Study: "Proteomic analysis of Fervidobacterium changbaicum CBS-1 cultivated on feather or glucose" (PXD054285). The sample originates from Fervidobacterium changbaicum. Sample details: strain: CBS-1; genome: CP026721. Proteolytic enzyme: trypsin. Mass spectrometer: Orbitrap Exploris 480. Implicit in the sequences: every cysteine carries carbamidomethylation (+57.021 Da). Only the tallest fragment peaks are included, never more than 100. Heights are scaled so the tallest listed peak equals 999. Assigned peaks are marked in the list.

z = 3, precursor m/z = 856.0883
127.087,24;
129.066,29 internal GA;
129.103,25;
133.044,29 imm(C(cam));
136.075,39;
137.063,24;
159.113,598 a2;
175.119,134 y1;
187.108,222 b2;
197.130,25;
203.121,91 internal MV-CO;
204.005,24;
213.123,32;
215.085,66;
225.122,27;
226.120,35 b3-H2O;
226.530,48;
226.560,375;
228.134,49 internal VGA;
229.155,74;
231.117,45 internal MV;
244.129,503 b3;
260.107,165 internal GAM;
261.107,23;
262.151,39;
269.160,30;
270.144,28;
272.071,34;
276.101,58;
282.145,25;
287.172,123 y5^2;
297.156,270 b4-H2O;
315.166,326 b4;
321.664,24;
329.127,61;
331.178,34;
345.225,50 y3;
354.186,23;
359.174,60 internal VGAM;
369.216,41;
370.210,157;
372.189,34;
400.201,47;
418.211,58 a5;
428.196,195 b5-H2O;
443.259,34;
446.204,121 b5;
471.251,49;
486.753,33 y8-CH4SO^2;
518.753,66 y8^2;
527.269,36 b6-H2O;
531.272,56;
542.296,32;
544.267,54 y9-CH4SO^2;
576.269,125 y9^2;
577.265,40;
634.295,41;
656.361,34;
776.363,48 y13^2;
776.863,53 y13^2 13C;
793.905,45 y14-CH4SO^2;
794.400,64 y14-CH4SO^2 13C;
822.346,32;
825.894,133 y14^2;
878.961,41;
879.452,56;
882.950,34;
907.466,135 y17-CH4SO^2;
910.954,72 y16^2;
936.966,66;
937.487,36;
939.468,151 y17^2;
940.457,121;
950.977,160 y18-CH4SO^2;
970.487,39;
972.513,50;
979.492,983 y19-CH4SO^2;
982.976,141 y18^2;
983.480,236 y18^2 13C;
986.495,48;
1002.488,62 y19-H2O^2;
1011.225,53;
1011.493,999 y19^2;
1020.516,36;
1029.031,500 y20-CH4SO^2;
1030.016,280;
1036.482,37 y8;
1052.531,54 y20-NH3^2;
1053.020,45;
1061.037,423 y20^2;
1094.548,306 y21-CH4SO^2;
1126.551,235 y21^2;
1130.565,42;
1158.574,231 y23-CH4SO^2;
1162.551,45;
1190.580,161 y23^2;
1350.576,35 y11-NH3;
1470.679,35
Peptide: SVGAMVGSGGIVAITDDRCM[+15.9949]VEVAR 99%
Chemical formula: C104H180N32O37S3
Share of listed intensity explained: 76%
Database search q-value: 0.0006
Protein: 4Fe-4S dicluster domain-containing protein (CBS1_01715, A0ABX5QUE9)
Location: 447-471
Observed mass: 2565.243 Da
Order not fixed by the main ion series: S1-V2, G10-I11, A13-D16, R18-M20, V21-E22, V23-A24